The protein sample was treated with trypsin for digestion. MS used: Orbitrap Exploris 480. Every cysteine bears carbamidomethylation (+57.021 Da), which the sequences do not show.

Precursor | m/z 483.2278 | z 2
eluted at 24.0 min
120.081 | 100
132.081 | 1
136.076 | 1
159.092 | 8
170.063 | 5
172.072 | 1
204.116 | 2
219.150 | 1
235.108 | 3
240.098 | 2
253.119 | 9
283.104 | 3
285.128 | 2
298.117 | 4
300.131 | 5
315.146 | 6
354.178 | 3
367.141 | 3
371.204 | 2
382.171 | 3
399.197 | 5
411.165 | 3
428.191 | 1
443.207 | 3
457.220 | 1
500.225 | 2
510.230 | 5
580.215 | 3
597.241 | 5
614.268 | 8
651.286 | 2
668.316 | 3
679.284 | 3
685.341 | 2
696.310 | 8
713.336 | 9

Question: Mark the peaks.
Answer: 253.119 y2+ +FS, 315.146 b2+ +WQ, 443.207 b3+ +Q, 500.225 b4+ +G, 614.268 b5+ +N, 713.336 b6+ +V, 235.108 y2-H2O+, 298.117 b2-NH3+, 597.241 b5-NH3+, 696.310 b6-NH3+, 685.341 a6+, 172.072 int(GN), 300.131 int(QGN), 399.197 int(QGNV), 428.191 int(QQGN), 120.081 imm(F), 159.092 imm(W)

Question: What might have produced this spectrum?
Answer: WQQGNVFS, very high

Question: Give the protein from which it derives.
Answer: Immunoglobulin gamma-1 heavy chain (P0DOX5), residues 419 to 426 (other genes whose proteins hold it: 2).

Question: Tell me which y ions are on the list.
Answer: y2.